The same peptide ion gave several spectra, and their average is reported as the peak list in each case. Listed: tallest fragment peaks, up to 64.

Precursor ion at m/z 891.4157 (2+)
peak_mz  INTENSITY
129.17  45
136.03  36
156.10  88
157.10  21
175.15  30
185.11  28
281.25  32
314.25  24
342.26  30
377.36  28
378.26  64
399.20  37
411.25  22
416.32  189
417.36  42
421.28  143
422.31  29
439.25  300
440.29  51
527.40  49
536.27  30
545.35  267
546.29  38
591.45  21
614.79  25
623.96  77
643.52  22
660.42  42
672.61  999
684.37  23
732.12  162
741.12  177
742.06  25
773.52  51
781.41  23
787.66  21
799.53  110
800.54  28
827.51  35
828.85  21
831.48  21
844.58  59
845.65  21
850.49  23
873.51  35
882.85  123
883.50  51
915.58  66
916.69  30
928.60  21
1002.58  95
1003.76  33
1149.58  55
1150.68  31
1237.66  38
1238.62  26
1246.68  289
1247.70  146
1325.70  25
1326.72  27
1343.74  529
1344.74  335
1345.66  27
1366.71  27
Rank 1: WDHPPFSAALDEPSGR (99%)
Mods: none
Monoisotopic mass: 1780.8169 Da
Explained intensity: 82%
Stretches of unproven order: W1-D2, P13-G15
Explained peaks: [(175.15, "y1"), (399.20, "y4-NH3"), (411.25, "a3"), (416.32, "y4"), (417.36, "y4+i"), (421.28, "b3-H2O"), (422.31, "b3-H2O+i"), (439.25, "b3"), (440.29, "b3+i"), (527.40, "y5-H2O"), (536.27, "b4"), (545.35, "y5"), (546.29, "y5+i"), (623.96, "y12^2"), (660.42, "y6"), (672.61, "y13^2"), (732.12, "y14-H2O^2"), (741.12, "y14^2"), (773.52, "y7"), (827.51, "y8-NH3"), (844.58, "y8"), (845.65, "y8+i"), (915.58, "y9"), (916.69, "y9+i"), (1002.58, "y10"), (1003.76, "y10+i"), (1149.58, "y11"), (1150.68, "y11+i"), (1237.66, "b11"), (1238.62, "b11+i"), (1246.68, "y12"), (1247.70, "y12+i"), (1325.70, "y13-H2O"), (1326.72, "y13-NH3"), (1343.74, "y13"), (1344.74, "y13+i"), (1366.71, "b12")]

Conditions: Organism: Zea mays. Ion dissociation was performed by HCD. Expect fragment mass errors of up to 0.5 m/z.